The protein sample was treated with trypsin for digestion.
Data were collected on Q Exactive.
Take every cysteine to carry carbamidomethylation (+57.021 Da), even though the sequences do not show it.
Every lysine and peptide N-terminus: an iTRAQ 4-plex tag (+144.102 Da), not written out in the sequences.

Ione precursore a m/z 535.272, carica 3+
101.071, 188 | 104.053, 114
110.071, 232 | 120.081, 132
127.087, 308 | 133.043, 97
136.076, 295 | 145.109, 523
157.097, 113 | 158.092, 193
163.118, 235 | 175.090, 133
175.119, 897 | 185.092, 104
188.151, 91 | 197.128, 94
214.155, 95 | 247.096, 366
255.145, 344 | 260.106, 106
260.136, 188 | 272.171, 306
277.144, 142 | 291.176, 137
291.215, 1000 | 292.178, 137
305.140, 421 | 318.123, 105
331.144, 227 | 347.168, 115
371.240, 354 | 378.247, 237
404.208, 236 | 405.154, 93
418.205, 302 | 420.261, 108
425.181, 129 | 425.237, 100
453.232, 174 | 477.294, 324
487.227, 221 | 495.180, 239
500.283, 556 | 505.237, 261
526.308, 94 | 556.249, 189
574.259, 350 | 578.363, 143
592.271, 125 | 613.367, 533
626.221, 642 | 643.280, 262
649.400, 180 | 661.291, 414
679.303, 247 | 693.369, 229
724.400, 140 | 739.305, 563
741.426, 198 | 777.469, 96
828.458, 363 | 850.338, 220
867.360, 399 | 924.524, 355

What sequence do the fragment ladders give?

The precursor ion (m/z 535.272, charge 3+) has a neutral mass of 1602.794 Da.

Beginning at water plus a proton (19.018), read the y ions from the C-terminus:
y1 175.119: +156.101 = R
y2 272.171: +97.052 = P
y3 371.240: +99.069 = V
y4 500.283: +129.043 = E
y5 613.367: +113.084 = L/I
y6 741.426: +128.059 = Q
y7 828.458: +87.032 = S
MH+ - last y ion: 775.34 = an unread stretch

From the N-terminus, the b series, with one proton (1.007) as its origin:
b1 260.136: +259.129 = D with the terminal +144.10
b2 347.168: +87.032 = S
b3 418.205: +71.037 = A
b4 505.237: +87.032 = S
b5 592.271: +87.034 = S
b6 679.303: +87.032 = S

From b 679.303, y 828.458 and the neutral mass: 97.05 = P

Peptide: DSASSSPSQLEVPR | calculated mass: 1602.797 Da. The masses do not tell L from I, so that choice is not read from the ladders.

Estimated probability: 99%
Interpreted peaks: 101.071 is immonium Q; 145.109 is intact tag; 158.092 is y1-NH3; 175.119 is y1; 255.145 is y2-NH3; 260.136 is b1; 272.171 is y2; 347.168 is b2; 371.240 is y3; 418.205 is b3; 487.227 is b4-H2O; 500.283 is y4; 505.237 is b4; 574.259 is b5-H2O; 592.271 is b5; 613.367 is y5; 661.291 is b6-H2O; 679.303 is b6; 724.400 is y6-NH3; 741.426 is y6; 828.458 is y7